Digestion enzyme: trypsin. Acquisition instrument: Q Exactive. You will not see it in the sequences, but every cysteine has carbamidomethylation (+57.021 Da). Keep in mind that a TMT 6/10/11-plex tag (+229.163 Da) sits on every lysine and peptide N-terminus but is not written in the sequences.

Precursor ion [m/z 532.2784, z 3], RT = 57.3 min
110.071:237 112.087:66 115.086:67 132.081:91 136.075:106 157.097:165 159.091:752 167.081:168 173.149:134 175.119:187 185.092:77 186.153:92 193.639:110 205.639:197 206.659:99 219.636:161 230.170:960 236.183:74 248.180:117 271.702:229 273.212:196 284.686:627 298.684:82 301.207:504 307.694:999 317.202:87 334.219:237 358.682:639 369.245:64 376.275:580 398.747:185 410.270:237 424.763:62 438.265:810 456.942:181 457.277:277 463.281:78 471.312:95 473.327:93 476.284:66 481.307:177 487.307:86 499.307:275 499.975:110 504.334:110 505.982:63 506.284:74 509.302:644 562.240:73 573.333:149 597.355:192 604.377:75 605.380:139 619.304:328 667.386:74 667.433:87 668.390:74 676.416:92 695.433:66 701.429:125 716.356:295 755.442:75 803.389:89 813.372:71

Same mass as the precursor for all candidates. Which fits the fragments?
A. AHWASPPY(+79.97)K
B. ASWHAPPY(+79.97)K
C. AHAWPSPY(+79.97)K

The peptide is AHAWPSPY(+79.97)K (C). Matched b and y ions: 7 for A, 5 for B and 9 for C.

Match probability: 0.99
Ion assignments:
y1 376.275
y2 619.304
y3 716.356
y3^2+ 358.682
y4 803.389
b1 301.207
b2 438.265
b2^2+ 219.636
b3 509.302
a1 273.212
a2 410.270
a3 481.307
internal PS-CO 157.097
internal PS-H2O 167.081
internal PS 185.092
immonium H 110.071
immonium Y 136.075
immonium W 159.091
cleaved tag 230.170